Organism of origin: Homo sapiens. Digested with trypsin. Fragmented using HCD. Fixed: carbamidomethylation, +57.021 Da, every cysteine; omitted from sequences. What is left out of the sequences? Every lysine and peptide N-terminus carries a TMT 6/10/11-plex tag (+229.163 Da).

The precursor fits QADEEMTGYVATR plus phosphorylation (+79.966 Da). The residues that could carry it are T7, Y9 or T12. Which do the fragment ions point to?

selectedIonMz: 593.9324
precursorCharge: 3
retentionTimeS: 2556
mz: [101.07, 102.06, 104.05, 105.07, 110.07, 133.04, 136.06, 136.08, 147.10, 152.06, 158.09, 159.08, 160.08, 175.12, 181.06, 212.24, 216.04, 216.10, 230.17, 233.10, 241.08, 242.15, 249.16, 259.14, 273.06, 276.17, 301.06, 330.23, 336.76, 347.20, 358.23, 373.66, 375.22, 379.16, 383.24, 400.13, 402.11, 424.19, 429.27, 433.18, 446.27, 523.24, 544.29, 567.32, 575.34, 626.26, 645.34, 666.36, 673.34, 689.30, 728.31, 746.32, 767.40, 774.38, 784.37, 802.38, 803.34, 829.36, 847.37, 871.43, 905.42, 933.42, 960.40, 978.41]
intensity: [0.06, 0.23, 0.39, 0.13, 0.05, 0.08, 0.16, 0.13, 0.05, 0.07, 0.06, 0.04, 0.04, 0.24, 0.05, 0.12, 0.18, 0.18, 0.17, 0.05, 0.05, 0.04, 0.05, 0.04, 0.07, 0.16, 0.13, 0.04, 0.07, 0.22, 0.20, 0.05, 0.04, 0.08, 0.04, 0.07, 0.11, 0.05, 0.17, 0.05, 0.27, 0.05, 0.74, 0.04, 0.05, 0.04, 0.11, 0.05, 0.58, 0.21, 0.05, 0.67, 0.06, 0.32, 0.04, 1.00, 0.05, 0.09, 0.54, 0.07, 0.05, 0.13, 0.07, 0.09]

The modified site is Y9, giving QADEEMTGY[Phospho]VATR. A modification at Y9 accounts for y6(2+) at 373.66, y5 at 689.30 and y6 at 746.32, whereas one at T7 does not. Agreement with y2 at 276.17, y3 at 347.20 and y4 at 446.27 is found for Y9 but not for T12.

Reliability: very high, 99%
Identified fragments: 101.07 immonium Q | 102.06 immonium E | 104.05 immonium M | 136.08 immonium Y | 158.09 y1-NH3 | 159.08 TG internal | 175.12 y1 | 216.04 immonium Y(ph) | 230.17 cleaved tag | 233.10 MT internal | 259.14 y2-NH3 | 273.06 GY[Phospho]-CO internal | 276.17 y2 | 301.06 GY[Phospho] internal | 330.23 a1 | 347.20 y3 | 358.23 b1 | 373.66 y6(2+) | 400.13 GY[Phospho]V internal | 402.11 TGY[Phospho] internal | 424.19 y7(2+) | 429.27 b2 | 446.27 y4 | 544.29 b3 | 645.34 a4 | 673.34 b4 | 689.30 y5 | 728.31 y6-H2O | 746.32 y6 | 774.38 a5 | 784.37 b5-H2O | 802.38 b5 | 829.36 y7-H2O | 847.37 y7 | 905.42 a6 | 933.42 b6 | 960.40 y8-H2O | 978.41 y8